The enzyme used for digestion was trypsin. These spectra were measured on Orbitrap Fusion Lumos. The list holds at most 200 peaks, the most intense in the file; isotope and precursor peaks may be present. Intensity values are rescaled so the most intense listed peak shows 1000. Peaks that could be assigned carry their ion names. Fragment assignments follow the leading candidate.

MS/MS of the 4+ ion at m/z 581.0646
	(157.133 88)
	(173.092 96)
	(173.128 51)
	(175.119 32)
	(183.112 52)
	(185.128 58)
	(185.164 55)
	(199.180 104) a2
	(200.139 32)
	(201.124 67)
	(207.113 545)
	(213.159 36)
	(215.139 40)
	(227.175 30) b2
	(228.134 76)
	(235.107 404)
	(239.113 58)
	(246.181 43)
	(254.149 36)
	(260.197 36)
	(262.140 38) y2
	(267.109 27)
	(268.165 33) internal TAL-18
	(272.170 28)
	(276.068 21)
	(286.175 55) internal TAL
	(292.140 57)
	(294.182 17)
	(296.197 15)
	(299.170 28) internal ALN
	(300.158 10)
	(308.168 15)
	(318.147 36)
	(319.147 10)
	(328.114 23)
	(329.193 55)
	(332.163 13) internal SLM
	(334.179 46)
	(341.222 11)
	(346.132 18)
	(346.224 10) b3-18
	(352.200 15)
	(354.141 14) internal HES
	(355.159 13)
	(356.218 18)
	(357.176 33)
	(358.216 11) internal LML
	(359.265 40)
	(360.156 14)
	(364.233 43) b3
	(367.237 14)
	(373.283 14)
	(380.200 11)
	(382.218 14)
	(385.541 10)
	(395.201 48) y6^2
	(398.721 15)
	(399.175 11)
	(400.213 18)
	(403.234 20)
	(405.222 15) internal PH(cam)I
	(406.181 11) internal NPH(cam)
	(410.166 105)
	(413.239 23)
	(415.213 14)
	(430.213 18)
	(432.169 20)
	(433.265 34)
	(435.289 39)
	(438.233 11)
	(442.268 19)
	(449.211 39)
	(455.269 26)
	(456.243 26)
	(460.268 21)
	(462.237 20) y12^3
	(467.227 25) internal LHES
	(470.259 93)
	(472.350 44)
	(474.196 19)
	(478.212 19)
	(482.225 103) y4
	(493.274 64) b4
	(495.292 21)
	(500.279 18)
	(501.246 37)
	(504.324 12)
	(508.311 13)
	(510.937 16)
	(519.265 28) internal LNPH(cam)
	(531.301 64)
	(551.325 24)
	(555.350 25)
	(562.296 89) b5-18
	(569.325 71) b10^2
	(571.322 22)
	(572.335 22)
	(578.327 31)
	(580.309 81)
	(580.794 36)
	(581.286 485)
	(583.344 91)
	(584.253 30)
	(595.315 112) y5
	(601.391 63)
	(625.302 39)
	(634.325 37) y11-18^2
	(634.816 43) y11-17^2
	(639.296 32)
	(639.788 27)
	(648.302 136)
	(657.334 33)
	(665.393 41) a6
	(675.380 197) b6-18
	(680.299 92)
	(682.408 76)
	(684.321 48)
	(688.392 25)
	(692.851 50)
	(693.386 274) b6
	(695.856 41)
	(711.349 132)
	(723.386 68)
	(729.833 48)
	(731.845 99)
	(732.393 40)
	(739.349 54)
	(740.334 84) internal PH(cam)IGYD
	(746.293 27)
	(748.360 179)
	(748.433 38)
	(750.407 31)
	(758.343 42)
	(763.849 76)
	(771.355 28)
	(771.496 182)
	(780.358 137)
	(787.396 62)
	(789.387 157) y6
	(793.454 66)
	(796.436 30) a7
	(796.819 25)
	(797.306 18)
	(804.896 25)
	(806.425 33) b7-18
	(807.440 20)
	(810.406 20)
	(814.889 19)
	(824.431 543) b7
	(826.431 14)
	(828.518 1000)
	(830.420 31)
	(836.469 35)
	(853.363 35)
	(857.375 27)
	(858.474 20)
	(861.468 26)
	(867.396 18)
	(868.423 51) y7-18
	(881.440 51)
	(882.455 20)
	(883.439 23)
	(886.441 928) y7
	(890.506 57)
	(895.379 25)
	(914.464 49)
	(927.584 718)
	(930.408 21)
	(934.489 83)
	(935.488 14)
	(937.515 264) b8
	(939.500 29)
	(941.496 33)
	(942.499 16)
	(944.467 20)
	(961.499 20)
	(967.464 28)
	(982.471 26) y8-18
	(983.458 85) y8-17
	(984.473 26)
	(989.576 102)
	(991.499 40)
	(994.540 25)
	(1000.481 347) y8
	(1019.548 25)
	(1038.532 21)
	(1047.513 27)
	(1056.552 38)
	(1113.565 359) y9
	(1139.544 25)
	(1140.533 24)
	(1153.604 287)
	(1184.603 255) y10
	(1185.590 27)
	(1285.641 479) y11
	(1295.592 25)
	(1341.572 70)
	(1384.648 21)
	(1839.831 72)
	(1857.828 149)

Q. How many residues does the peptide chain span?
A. 20 residues.

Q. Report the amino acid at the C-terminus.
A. Residue: lysine (K).

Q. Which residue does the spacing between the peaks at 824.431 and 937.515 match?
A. Difference 113.084, in line with leucine or isoleucine (L/I) (residue mass 113.084).

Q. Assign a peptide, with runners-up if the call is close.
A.
1. LLHESLMLVTALNPH(cam)IGYDK (confidence 0.90)

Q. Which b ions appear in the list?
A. b2, b3, b4, b6, b7, b8 and b10.

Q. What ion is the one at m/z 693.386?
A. Peak at m/z 693.386, assigned b6: the first 6 residues (LLHESL), charge 1+.